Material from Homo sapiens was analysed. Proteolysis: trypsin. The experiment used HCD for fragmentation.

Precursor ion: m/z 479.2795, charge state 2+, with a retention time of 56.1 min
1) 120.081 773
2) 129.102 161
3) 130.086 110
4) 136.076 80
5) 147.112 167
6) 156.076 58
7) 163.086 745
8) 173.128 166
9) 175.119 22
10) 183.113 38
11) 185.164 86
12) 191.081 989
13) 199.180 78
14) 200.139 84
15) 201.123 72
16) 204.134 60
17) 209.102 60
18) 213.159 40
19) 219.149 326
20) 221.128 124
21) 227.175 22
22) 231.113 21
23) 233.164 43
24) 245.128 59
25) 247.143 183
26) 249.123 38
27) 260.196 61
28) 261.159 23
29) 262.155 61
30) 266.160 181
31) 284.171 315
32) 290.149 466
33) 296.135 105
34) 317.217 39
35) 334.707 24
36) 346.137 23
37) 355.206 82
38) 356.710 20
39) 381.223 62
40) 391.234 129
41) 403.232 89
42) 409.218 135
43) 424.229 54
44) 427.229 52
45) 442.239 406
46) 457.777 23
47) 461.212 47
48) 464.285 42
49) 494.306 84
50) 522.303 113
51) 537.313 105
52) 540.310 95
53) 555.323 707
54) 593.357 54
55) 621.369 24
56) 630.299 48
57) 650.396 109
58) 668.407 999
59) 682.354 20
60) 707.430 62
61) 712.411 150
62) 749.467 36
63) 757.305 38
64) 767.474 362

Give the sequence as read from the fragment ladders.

The precursor, m/z 479.2795 with charge state 2+, has neutral mass 956.544 Da.

y ions, from the C-terminus, starting at water plus a proton (19.018):
y1 147.112: +128.094 = K
y2 284.171: +137.059 = H
y3 355.206: +71.035 = A
y4 442.239: +87.033 = S
y5 555.323: +113.084 = L/I
y6 668.407: +113.084 = L/I
y7 767.474: +99.067 = V
What is left from the last y ion to MH+: 190.08 = F with the terminal +43.01

b series, N-terminal residue first, counted from a proton (1.007):
b1 191.081: +190.074 = F with the terminal +43.01
b2 290.149: +99.068 = V
b3 403.232: +113.083 = L/I

Calculated mass 956.544 Da; matched peptide [Carbamyl]-FVILSAHK. Telling L from I takes more than these masses.

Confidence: high
Fragment ions:
m/z 120.08: imm(F)
m/z 129.10: y(1)-H2O
m/z 130.09: y(1)-NH3
m/z 147.11: y(1)
m/z 163.09: a(1)
m/z 173.13: internal-LS-CO
m/z 183.11: internal-LS-H2O
m/z 185.16: internal-VI-CO
m/z 191.08: b(1)
m/z 199.18: internal-IL-CO
m/z 201.12: internal-LS
m/z 209.10: internal-AH
m/z 213.16: internal-VI
m/z 227.18: internal-IL
m/z 262.16: a(2)
m/z 266.16: y(2)-H2O
m/z 284.17: y(2)
m/z 290.15: b(2)
m/z 296.14: internal-SAH
m/z 334.71: y(6)^2
m/z 355.21: y(3)
m/z 403.23: b(3)
m/z 409.22: internal-LSAH
m/z 424.23: y(4)-H2O
m/z 442.24: y(4)
m/z 537.31: y(5)-H2O
m/z 555.32: y(5)
m/z 650.40: y(6)-H2O
m/z 668.41: y(6)
m/z 749.47: y(7)-H2O
m/z 767.47: y(7)